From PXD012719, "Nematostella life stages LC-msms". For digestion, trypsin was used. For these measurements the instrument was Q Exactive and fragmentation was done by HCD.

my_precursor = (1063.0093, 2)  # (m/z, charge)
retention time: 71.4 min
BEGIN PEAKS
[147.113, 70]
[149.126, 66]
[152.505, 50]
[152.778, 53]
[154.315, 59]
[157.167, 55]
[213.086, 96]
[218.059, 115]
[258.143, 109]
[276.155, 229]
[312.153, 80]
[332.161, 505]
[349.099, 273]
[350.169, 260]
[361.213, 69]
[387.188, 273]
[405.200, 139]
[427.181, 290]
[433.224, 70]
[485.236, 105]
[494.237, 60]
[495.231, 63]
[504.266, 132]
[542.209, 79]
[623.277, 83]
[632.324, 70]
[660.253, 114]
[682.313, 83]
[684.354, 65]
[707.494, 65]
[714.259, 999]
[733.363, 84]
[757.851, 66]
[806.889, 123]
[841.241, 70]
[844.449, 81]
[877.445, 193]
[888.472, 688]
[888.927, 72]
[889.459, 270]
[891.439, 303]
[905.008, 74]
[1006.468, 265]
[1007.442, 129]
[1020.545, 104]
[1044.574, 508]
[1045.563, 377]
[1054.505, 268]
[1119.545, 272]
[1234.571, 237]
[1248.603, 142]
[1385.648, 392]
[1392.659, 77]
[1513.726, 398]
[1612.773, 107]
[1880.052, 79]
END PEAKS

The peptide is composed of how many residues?
19 residues in total.

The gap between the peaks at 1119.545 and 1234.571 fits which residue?
The gap comes to 115.026. The residue that fits is aspartate (D), residue mass 115.027.

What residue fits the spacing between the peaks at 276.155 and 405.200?
The spacing of 129.045 matches glutamate (E), whose residue mass is 129.043.

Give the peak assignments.
147.113,y1 +K
276.155,y2 +E
405.200,y3 +E
504.266,y4 +V
632.324,y5 +Q
733.363,y6 +T
891.439,y8 +GT
1248.603,y11 +ELD
1385.648,y12 +H
1513.726,y14 +GA
1612.773,y15 +V
806.889,y15++
350.169,b3 +YSV
1006.468,b9
1119.545,b10 +L
1234.571,b11 +D
1392.659,b13 +GT
258.143,y2-H2O
387.188,y3-H2O
332.161,b3-H2O
495.231,b4-H2O
1054.505,p-NH3++

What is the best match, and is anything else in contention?
YSVYVGAHELDGTTQVEEK (0.99)

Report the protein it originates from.
Peptidase S1 domain-containing protein (NEMVEDRAFT_v1g129447, A7SS64), residues 59 to 77.